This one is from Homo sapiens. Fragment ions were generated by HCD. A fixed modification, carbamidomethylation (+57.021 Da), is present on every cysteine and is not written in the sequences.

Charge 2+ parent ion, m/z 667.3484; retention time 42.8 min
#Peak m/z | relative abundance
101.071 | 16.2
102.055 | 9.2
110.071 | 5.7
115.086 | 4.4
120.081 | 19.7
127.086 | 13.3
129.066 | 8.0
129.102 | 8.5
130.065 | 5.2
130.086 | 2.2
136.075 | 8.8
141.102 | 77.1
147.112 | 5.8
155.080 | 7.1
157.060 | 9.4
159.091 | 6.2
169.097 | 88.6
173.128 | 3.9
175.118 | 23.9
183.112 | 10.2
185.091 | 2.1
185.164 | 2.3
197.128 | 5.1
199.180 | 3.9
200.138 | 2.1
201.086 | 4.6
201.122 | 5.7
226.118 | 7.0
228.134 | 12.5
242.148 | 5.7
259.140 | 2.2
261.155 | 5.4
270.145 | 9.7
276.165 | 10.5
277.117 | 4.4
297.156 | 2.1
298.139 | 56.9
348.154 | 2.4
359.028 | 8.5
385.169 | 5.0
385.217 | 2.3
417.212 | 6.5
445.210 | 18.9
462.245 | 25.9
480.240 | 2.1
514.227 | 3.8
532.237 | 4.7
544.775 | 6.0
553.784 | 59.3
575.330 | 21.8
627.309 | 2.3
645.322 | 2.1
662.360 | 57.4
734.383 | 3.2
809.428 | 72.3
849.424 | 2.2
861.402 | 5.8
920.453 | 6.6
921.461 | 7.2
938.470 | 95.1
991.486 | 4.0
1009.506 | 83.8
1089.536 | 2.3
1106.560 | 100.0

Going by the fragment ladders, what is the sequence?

Precursor m/z 667.3484 at 2+ works out to 1332.682 Da neutral mass.

The y ladder begins at 19.018 (water plus a proton) and is read from the C-terminus:
y1 175.118: +156.100 = R
y2 276.165: +101.047 = T
y3 462.245: +186.080 = W
y4 575.330: +113.085 = L/I
y5 662.360: +87.030 = S
y6 809.428: +147.068 = F
y7 938.470: +129.042 = E
y8 1009.506: +71.036 = A
y9 1106.560: +97.054 = P
Last y ion to MH+: 227.13 = a gap that may be A + R, or L/I + N, or Q + V (this step gives no order)

b series (read from the N-terminus; start 1.007, a proton):
b? 129.066: +128.059 = a gap that may be Q, or A + G (this step gives no order)
b? 228.134: +99.068 = V

That gives [gap 128.059]VPAEFSLWTR; these steps do not settle the rest. I and L are not distinguished.

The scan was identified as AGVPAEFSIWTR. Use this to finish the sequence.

128.059 Da is AG, whose residues add up to 128.059.
Calculated mass 1332.683 Da; observed 1332.682 Da.

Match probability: 99%
Explained peaks: 1106.56 -> y9; 938.47 -> y7; 169.10 -> internal PA; 1009.51 -> y8; 141.10 -> internal PA-CO; 809.43 -> y6; 553.78 -> y9++; 662.36 -> y5; 298.14 -> internal PAE; 462.25 -> y3; 175.12 -> y1; 575.33 -> y4; 120.08 -> Imm-F; 445.21 -> internal PAEF; 101.07 -> a2; 228.13 -> b3; 276.17 -> y2; 183.11 -> internal SI-H2O; 102.06 -> Imm-E; 129.07 -> b2; 921.46 -> y7-H2O iso1; 920.45 -> y7-H2O; 159.09 -> Imm-W; 544.78 -> y9-H2O++; 201.12 -> internal SI; 197.13 -> internal VP; 532.24 -> internal PAEFS; 201.09 -> internal AE; 277.12 -> internal EF; 173.13 -> internal SI-CO; 348.15 -> internal AEF; 1089.54 -> y9-NH3; 259.14 -> y2-NH3; 200.14 -> a3; 645.32 -> internal PAEFSI